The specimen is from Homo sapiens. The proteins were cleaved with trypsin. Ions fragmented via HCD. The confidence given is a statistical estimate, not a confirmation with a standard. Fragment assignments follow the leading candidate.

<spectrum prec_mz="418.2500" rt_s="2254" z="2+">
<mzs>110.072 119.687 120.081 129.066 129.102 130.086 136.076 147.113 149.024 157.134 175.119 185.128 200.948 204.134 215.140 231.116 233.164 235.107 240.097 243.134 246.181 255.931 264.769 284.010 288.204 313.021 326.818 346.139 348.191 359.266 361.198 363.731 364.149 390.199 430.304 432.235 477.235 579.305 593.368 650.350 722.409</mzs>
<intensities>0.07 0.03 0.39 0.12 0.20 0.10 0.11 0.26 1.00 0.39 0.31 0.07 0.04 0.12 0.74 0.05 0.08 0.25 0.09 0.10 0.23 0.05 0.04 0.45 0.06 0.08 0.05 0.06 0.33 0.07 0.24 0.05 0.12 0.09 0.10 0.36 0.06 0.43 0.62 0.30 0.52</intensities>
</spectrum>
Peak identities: y1-H2O at 129.102 | y1-NH3 at 130.086 | imm. Y at 136.076 | y1 at 147.113 | a2 at 215.140 | b2 at 243.134 | y2 at 246.181 | internal-EYA-H2O at 346.139 | internal-YAL at 348.191 | y3 at 359.266 | internal-EYA at 364.149 | y4 at 430.304 | b4 at 477.235 | y5 at 593.368 | y6 at 722.409
Leading candidate: LEYALVK (confident, 99%)
Chemical formula: C40H66N8O11
Theoretical neutral mass: 834.4851 Da
Precursor error: +0.4 ppm
Matched intensity: 41%
Bonds covered: 6 of 6
Protein: Methionine synthase (MTR, Q99707)
Location: 675-681